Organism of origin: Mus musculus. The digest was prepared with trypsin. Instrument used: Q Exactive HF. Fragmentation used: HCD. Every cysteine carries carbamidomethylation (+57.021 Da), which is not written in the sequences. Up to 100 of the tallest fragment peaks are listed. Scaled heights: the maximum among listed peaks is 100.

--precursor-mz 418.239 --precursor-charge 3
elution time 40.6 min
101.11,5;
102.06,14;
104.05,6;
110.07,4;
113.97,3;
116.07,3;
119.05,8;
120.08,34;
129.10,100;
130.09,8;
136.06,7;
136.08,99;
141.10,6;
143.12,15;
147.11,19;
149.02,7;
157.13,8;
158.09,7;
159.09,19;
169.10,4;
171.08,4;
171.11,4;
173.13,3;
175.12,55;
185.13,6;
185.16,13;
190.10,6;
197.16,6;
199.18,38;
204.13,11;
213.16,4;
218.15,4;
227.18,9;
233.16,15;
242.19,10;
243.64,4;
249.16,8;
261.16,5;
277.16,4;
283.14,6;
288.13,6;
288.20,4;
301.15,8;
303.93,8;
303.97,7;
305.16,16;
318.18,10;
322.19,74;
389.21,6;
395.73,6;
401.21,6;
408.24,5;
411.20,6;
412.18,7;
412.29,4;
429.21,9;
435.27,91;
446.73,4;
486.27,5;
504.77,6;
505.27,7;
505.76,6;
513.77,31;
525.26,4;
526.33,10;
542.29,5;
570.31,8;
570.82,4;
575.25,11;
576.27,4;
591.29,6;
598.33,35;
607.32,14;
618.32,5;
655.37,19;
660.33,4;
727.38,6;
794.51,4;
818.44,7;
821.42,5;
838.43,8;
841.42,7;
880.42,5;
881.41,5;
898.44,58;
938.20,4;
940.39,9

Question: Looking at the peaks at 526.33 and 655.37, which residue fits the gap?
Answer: The spacing of 129.04 matches glutamate (E), whose residue mass is 129.04.

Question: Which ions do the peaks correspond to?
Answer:
m/z 101.11: imm. K
m/z 102.06: imm. E
m/z 120.08: imm. F
m/z 136.08: imm. Y
m/z 158.09: y1-NH3
m/z 175.12: y1
m/z 199.18: a2
m/z 227.18: b2
m/z 233.16: internal IF-CO
m/z 242.19: internal LK
m/z 261.16: internal IF
m/z 305.16: y2-NH3
m/z 322.19: y2
m/z 401.21: b7-NH3 2+
m/z 412.29: b4
m/z 429.21: internal KGNE
m/z 435.27: y3
m/z 513.77: y8 2+
m/z 526.33: b5
m/z 570.31: y9 2+
m/z 598.33: y4
m/z 655.37: b6
m/z 727.38: y5
m/z 818.44: b7
m/z 841.42: y6
m/z 881.41: y7-NH3
m/z 898.44: y7

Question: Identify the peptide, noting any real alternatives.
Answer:
- LLKGNEYIFR 99%

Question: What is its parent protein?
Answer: Titin (Ttn, A2ASS6), residues 23408 to 23417.

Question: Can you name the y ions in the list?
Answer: y1, y2, y3, y4, y5, y6, y7, y8 and y9.